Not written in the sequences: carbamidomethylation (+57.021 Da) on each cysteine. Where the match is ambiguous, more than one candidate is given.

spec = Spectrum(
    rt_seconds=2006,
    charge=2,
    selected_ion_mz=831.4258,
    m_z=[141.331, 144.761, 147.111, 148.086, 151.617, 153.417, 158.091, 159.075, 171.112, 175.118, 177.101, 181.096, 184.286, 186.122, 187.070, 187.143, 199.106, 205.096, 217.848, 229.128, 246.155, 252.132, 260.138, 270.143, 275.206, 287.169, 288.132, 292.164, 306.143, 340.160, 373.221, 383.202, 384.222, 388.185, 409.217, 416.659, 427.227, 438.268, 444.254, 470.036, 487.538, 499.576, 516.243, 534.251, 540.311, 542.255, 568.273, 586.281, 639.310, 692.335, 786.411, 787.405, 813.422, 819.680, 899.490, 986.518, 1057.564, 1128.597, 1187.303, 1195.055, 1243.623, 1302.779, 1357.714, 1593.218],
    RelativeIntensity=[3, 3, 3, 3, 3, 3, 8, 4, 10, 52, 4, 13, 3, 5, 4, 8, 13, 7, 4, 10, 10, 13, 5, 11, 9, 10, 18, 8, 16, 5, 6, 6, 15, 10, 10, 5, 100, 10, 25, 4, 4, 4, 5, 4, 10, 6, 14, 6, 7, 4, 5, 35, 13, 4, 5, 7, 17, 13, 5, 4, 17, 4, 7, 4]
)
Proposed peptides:
* FGTIDAASINSFYKK [99%]
PTMs: none; Precursor mass error: -5.4 ppm; Matched intensity: 21%; Bond coverage: 11 of 14; From protein: L,D-TPase catalytic domain-containing protein (Fjoh_1328, A5FKB7); Species: Flavobacterium johnsoniae; Cleavage: one end was not made by the enzyme
Ion assignments: 147.11 (y1) | 275.21 (y2) | 438.27 (y3) | 786.41 (y6) | 899.49 (y7) | 986.52 (y8) | 1057.56 (y9) | 1128.60 (y10) | 1243.62 (y11) | 205.10 (b2) | 306.14 (b3) | 534.25 (b5) | 288.13 (b3-H2O) | 516.24 (b5-H2O) | 177.10 (a2)

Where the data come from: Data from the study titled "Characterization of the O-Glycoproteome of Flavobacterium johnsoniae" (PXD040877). The origin of the sample is Flavobacterium johnsoniae UW101. Experimental condition: strain: UW101; material: soluble fraction; extract: SDS-PAGE gel bands, trypsin digest. Digested with trypsin. The peptides were measured on Orbitrap Fusion Lumos.